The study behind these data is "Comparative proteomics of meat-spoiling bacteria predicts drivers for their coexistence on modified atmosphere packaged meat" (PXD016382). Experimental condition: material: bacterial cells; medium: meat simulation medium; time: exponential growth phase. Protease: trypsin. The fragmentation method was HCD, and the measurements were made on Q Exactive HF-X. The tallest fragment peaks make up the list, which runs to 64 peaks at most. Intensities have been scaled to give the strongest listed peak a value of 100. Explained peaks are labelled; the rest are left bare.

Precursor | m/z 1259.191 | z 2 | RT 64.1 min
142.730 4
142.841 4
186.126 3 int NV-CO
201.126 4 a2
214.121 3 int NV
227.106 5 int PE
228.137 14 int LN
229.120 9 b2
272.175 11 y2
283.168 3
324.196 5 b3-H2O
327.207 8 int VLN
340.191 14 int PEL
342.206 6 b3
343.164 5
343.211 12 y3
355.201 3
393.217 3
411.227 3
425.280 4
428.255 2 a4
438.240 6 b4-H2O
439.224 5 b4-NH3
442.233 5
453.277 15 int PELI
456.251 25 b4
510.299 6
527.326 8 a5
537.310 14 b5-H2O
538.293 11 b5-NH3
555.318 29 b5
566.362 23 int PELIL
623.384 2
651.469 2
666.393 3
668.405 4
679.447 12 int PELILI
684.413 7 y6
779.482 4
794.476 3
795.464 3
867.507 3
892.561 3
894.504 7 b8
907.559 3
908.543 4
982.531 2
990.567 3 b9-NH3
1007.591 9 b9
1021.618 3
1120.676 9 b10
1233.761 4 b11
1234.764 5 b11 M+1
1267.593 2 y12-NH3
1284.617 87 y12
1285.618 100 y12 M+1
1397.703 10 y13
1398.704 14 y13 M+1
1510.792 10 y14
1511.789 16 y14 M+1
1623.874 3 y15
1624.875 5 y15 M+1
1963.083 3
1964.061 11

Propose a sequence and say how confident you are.
EVLNVPELILIPC(+57.02)GNGDEIVAPR
Estimated confidence: 99%

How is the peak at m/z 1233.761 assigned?
Identity of m/z 1233.761: b11 - the first 11 residues (EVLNVPELILI), charge 1+.